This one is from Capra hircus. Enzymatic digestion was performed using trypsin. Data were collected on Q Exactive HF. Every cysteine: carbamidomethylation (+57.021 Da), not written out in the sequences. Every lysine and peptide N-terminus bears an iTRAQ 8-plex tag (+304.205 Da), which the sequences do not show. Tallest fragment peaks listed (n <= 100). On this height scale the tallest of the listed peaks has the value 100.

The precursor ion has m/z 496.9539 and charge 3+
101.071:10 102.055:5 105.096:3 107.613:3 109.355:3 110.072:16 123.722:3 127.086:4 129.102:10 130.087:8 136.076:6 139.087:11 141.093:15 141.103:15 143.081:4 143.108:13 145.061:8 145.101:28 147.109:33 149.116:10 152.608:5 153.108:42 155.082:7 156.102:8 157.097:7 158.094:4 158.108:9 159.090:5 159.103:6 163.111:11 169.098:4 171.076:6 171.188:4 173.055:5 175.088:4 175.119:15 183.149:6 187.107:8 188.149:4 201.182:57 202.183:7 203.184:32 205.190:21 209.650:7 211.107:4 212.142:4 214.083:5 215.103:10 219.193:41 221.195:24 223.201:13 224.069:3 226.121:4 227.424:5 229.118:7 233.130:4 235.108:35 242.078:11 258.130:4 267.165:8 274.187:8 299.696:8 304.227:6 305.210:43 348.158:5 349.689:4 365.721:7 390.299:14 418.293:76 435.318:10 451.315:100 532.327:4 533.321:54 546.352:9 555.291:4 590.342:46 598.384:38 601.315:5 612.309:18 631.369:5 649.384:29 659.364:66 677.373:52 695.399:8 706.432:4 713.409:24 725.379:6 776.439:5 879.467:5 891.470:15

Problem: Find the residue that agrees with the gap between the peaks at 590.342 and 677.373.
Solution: Subtraction gives 87.031, which matches the residue mass of serine (S) (87.032).

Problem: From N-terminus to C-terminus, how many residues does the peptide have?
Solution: Peptide length = 8 residues.

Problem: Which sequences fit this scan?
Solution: LDGSVDFK (confidence 99%)

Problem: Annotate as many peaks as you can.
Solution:
- 299.696: y2 2+
- 305.210: intact tag
- 390.299: a1
- 418.293: b1
- 451.315: y1
- 533.321: b2
- 590.342: b3
- 598.384: y2
- 659.364: b4-H2O
- 677.373: b4
- 695.399: y3-H2O
- 713.409: y3
- 776.439: b5
- 891.470: b6

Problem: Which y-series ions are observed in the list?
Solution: y1, y2 and y3.

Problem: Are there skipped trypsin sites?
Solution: There are none.